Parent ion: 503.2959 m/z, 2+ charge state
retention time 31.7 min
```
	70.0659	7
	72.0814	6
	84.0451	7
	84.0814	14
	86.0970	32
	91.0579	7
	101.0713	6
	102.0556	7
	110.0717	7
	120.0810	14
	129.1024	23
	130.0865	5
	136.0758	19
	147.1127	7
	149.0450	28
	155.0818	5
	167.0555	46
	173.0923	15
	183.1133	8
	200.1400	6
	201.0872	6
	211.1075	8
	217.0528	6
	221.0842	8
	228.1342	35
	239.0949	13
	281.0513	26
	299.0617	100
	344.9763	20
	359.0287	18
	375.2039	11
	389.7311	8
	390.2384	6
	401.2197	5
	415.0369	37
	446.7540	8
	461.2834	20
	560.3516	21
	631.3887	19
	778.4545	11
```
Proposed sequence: LNFAVASRK, probability 99%
Molecular formula: C45H76N14O12 | Explained intensity: 38% | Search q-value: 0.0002 | Observed mass: 1004.577 Da | Residues the ladder does not order: A6-R8
Peak annotations:
y1	147.11
y4	461.28
y5	560.35
y6	631.39
y7	778.45
y7++	389.73
y8++	446.75
b2	228.13
b3	375.20
y1-H2O	129.10
y1-NH3	130.09
b2-NH3	211.11
a2	200.14
imm V	72.08
imm K-NH3	84.08
imm L/I	86.10
imm F	120.08

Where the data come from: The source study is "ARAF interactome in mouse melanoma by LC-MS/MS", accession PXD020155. Sample organism: Mus musculus. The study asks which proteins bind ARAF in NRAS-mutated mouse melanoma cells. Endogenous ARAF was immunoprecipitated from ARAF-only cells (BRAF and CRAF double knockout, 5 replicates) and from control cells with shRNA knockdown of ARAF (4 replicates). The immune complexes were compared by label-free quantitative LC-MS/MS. Recorded for this sample: strain: NRAS-mutated mouse melanoma cells; material: cultured melanoma cells; medium: HAM F-12 with 10% fetal bovine serum; extract: anti-ARAF immunoprecipitation, on-bead tryptic digest. The protein sample was treated with trypsin for digestion. Instrument = Q Exactive HF-X; fragmentation = HCD.